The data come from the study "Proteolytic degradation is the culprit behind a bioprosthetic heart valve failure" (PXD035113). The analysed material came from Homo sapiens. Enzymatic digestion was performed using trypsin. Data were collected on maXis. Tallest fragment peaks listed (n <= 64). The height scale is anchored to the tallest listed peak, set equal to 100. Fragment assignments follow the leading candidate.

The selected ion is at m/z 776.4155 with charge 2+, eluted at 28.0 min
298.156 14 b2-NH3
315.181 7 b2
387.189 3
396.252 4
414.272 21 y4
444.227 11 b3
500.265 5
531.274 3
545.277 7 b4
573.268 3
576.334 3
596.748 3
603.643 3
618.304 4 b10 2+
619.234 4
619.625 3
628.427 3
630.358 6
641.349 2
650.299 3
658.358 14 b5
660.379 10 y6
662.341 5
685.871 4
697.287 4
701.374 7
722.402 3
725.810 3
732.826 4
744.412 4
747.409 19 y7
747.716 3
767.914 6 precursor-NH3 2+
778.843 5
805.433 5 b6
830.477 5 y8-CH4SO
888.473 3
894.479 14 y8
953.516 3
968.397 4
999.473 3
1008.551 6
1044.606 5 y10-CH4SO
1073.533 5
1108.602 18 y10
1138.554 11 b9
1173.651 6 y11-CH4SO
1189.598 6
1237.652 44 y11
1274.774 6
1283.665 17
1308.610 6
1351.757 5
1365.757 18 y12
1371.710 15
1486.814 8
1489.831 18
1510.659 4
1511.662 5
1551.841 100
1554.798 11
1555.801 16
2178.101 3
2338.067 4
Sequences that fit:
1. WKETLFSVM(+15.99)PGLK 99%
Mods: oxidation on M9; Chemical formula: C73H114N16O19S; Bonds covered: 9 of 12; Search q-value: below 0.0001; From protein: Inter-alpha-trypsin inhibitor heavy chain H4 (ITIH4, Q14624); Protein positions: 814-826; Precursor neutral mass: 1550.816 Da; Order not fixed by the main ion series: V8-M9, G11-K13